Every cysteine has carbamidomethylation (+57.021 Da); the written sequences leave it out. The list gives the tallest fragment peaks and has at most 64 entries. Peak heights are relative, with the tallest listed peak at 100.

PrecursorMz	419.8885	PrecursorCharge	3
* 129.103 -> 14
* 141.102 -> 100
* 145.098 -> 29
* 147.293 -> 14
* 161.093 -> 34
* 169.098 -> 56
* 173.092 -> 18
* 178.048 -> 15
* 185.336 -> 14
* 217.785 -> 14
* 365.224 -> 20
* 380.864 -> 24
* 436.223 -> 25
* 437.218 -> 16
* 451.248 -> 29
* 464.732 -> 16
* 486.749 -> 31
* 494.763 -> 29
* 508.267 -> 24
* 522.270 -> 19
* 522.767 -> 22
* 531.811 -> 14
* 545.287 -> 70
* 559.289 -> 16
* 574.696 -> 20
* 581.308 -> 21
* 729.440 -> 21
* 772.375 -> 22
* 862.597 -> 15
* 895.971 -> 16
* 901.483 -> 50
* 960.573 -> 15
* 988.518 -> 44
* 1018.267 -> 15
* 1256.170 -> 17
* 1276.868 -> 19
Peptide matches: {"PATSGDNNRKVV": "90%"}
Mods: none
Theoretical neutral mass: 1256.6473 Da
Explained intensity: 50%
Cleavages seen: 4 of 11
Measured neutral mass: 1256.644 Da
Order taken from the database: P1-A2, G5-D6, N7-V12
Fragment ions: a2 = 141.102 | internal-AT-CO = 145.098 | b2 = 169.098 | internal-AT = 173.092 | y6++ = 365.224 | y8++ = 451.248 | y9++ = 494.763 | y10++ = 545.287 | y6 = 729.440 | y8 = 901.483 | y9 = 988.518

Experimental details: Digestion of the proteins employed Asp-N. Instrument and fragmentation method: Orbitrap Exploris 480, HCD.